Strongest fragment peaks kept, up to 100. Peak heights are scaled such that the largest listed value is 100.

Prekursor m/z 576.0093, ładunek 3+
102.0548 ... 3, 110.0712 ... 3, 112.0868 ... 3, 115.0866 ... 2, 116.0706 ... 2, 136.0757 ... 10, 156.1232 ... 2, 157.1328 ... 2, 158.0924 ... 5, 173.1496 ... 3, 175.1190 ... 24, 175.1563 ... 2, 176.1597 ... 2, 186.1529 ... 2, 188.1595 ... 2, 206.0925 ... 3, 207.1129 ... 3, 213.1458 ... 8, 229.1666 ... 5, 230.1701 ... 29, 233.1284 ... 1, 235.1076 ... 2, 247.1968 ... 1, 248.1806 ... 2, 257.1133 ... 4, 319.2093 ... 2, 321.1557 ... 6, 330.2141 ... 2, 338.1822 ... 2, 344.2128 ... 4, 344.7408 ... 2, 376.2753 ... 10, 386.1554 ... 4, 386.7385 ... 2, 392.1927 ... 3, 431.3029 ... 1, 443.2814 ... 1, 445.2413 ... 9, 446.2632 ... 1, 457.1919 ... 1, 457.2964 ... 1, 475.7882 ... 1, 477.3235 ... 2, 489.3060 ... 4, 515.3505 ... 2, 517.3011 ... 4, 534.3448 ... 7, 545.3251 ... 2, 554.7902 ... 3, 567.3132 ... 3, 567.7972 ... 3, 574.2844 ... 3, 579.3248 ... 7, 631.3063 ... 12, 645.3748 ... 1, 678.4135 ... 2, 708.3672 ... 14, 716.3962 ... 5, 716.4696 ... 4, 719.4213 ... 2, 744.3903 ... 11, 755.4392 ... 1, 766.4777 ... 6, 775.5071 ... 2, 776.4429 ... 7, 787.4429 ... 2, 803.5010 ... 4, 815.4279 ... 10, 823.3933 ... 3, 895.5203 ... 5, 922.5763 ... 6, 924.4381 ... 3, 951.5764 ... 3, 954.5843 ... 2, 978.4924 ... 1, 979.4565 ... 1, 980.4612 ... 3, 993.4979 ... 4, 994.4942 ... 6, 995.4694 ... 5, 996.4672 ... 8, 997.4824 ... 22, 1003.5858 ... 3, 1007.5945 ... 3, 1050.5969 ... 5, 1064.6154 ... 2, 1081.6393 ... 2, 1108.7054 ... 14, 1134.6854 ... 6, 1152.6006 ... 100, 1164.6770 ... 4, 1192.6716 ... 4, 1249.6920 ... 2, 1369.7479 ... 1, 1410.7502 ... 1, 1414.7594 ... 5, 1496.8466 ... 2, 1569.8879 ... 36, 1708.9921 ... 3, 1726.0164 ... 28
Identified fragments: {"imm(E)": 102.0548, "tag ion": 230.1701, "y1": 376.2753, "b4²⁺": 475.7882, "y2": 477.3235, "y3": 534.3448, "y4-NH3": 645.3748, "b2": 716.4696, "y5": 719.4213, "a3": 775.5071, "y6": 776.4429, "b3": 803.5010, "b5": 1007.5945, "b6": 1064.6154, "a7": 1164.6770, "b7": 1192.6716, "b8": 1249.6920, "prec": 1726.0164}
Call: (tmt)-K(tmt)ESFGGQGTK(tmt), probable
PTMs: a TMT 6/10/11-plex tag on the N-terminus, a TMT 6/10/11-plex tag on K1 and a TMT 6/10/11-plex tag on K10
Monoisotopic mass: 1725.0030 Da
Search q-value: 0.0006
Source protein: WD repeat-containing protein 91 (WDR91, A4D1P6)
Position in protein: 291-300
Protein's organism: Homo sapiens

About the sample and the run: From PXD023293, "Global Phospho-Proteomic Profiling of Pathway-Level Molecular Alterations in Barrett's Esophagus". The sample was sourced from Homo sapiens. Conditions of this sample: material: esophageal biopsy; multiplexed: Barrett's esophagus, paired adjacent normal and non-Barrett's control biopsies. Proteins were proteolysed with trypsin. Spectra from Q Exactive HF-X. Note that fragments of known charge are reported as if singly charged.